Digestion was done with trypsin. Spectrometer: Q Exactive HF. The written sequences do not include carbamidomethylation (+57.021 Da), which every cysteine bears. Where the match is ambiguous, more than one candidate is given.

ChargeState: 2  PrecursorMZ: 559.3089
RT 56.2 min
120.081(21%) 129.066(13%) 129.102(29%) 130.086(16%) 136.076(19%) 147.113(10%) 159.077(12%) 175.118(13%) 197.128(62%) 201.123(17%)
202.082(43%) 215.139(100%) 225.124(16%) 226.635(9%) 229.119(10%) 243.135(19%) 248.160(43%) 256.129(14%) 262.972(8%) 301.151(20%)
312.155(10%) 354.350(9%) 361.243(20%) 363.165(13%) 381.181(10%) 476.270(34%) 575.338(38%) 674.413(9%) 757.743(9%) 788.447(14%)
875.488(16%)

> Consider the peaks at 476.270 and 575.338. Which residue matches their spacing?
The residue matching the gap of 99.068 is valine (V), residue mass 99.068.

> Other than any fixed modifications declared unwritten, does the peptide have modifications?
Negative.

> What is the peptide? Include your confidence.
ELSNVVDITK 0.99

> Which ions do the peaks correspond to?
215.139 a2, 202.082 int. SN, 248.160 y2, 575.338 y5, 476.270 y4, 129.102 y1-H2O, 301.151 int. SNV, 361.243 y3, 243.135 b2, 201.123 int. LS, 130.086 y1-NH3, 225.124 b2-H2O, 875.488 y8, 788.447 y7, 147.113 y1, 312.155 b3-H2O, 229.119 int. DI, 674.413 y6